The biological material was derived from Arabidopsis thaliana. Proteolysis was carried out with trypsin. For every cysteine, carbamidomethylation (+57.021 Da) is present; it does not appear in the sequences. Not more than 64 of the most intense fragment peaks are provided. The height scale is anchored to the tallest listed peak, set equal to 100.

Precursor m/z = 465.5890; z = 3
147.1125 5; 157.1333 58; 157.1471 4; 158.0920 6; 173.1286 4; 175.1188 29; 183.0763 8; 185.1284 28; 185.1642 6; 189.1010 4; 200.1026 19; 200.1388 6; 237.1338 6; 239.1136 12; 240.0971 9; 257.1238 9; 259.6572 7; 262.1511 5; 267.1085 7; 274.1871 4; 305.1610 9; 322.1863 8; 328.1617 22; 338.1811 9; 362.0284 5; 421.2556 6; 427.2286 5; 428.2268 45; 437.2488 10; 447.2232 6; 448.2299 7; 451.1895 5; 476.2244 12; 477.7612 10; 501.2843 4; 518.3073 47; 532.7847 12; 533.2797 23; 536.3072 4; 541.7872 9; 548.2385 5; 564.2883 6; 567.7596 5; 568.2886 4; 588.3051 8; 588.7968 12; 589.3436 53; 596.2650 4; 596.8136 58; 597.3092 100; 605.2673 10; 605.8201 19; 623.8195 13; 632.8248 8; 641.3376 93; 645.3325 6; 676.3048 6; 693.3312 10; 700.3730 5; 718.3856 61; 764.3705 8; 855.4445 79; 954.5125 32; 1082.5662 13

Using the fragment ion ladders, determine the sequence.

The precursor at m/z 465.5890 with charge 3+ has a neutral mass of 1393.745 Da.

y ions: C-terminus first, starting mass water plus a proton (19.018):
y1 175.1188: +156.1010 = R
y2 322.1863: +147.0675 = F
y3 421.2556: +99.0693 = V
y4 518.3073: +97.0517 = P
y5 589.3436: +71.0363 = A
y6 718.3856: +129.0420 = E
y7 855.4445: +137.0589 = H
y8 954.5125: +99.0680 = V
y9 1082.5662: +128.0537 = Q
The last y ion falls 312.19 short of MH+, which corresponds to a mass that would fit R + R

Combined: <312.19>QVHEAPVFR. These steps give only the mass of each gap.

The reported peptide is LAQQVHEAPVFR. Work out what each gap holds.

LAQ accounts for the 312.19 gap (calc. 312.180).
Its calculated mass is 1393.747 Da, and the precursor gives 1393.745.

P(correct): 0.99
Matched peaks:
157.1333	a2
158.0920	y1-NH3
175.1188	y1
185.1284	b2
200.1026	int. AQ
237.1338	int. VH
239.1136	int. HE-CO
257.1238	int. QQ
259.6572	y4++
267.1085	int. HE
305.1610	y2-NH3
322.1863	y2
328.1617	int. AQQ
421.2556	y3
427.2286	int. AQQV
428.2268	y7++
477.7612	y8++
501.2843	y4-NH3
518.3073	y4
532.7847	y9-H2O++
533.2797	y9-NH3++
541.7872	y9++
589.3436	y5
596.8136	y10-H2O++
597.3092	y10-NH3++
605.8201	y10++
632.8248	y11-NH3++
641.3376	y11++
700.3730	y6-H2O
718.3856	y6
855.4445	y7
954.5125	y8
1082.5662	y9